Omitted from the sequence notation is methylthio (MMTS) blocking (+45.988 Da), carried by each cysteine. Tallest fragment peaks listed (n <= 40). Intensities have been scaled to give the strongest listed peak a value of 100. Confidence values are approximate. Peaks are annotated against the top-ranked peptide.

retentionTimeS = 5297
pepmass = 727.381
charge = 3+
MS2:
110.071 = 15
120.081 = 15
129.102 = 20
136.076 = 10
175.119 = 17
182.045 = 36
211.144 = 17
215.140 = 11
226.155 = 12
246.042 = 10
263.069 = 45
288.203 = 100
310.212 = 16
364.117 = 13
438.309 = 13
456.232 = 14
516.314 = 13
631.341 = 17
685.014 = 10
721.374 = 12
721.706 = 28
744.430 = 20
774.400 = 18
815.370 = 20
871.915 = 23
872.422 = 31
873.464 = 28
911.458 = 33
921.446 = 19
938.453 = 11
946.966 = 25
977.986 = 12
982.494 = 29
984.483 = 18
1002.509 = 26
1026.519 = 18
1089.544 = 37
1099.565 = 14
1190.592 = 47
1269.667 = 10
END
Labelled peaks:
| m/z | ion |
|---|---|
| 175.119 | y(1) +R |
| 288.203 | y(2) +L |
| 516.314 | y(4) +ID |
| 774.400 | y(6) +EE |
| 911.458 | y(7) +H |
| 456.232 | y(7)^2 |
| 982.494 | y(8) +A |
| 815.370 | y(14)^2 |
| 871.915 | y(15)^2 +L |
| 921.446 | y(16)^2 +V |
| 977.986 | y(17)^2 +L |
| 1026.519 | y(18)^2 +P |
| 226.155 | b(2) +KP |
| 438.309 | b(4) +LV |
| 1099.565 | b(10) |
| 1269.667 | b(12) +VA |
| 946.966 | b(17)^2 |
| 211.144 | b(4)-17^2 |
| 938.453 | b(17)-17^2 |
| 721.374 | parent-18^3 |
| 721.706 | parent-17^3 |
| 310.212 | internal-PLV |
| 110.071 | imm H |
| 872.422 | y(15)^2 M+1 |
Candidate: KPLVLCGDLNVAHEEIDLR, 0.99
Explained intensity: 59%
Bonds covered: 12 of 18
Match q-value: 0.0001
Stretches of unproven order: C6-N10, I16-D17

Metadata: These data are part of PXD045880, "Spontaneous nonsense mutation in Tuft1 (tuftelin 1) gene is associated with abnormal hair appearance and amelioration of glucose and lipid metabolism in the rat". Organism(s): Rattus norvegicus. Recorded for this sample: strain: BXH6 recombinant inbred; material: liver; genotype: wild type. For digestion, trypsin was used. Which instrument and fragmentation? Orbitrap Exploris 480 and HCD.